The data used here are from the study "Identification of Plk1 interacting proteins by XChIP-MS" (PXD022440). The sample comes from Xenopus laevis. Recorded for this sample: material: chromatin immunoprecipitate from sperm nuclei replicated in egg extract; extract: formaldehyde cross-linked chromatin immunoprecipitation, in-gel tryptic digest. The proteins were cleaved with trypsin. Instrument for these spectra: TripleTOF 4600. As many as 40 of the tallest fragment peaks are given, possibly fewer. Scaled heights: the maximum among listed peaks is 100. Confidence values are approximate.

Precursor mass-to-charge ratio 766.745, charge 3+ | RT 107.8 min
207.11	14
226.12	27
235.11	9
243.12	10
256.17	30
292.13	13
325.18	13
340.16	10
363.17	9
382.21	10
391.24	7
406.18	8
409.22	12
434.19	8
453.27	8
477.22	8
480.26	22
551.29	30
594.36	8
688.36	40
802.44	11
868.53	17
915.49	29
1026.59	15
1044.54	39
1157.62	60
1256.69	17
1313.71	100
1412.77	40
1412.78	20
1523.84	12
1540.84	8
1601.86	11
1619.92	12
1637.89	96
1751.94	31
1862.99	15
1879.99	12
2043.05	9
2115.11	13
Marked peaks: 409.22 = y3 +AYR, 480.26 = y4 +A, 551.29 = y5 +A, 688.36 = y6 +H, 915.49 = y8 +NL, 1044.54 = y9 +E, 1157.62 = y10 +L, 1256.69 = y11 +V, 1313.71 = y12 +G, 1412.77 = y13 +V, 1540.84 = y14 +Q, 1637.89 = y15 +P, 1751.94 = y16 +N, 1879.99 = y17 +Q, 2043.05 = y18 +Y, 256.17 = b3 +AIA, 1523.84 = y14-NH3, 1862.99 = y17-NH3, 226.12 = internal PQ, 340.16 = internal QNP, 363.17 = internal AYQ, 382.21 = internal PQVG, 406.18 = internal YQN, 594.36 = internal PQVGVL
Interpretation: AIAYQNPQVGVLENLHAAAYR - 99%
PTMs: none; Monoisotopic mass: 2297.1917 Da; Intensity explained: 78%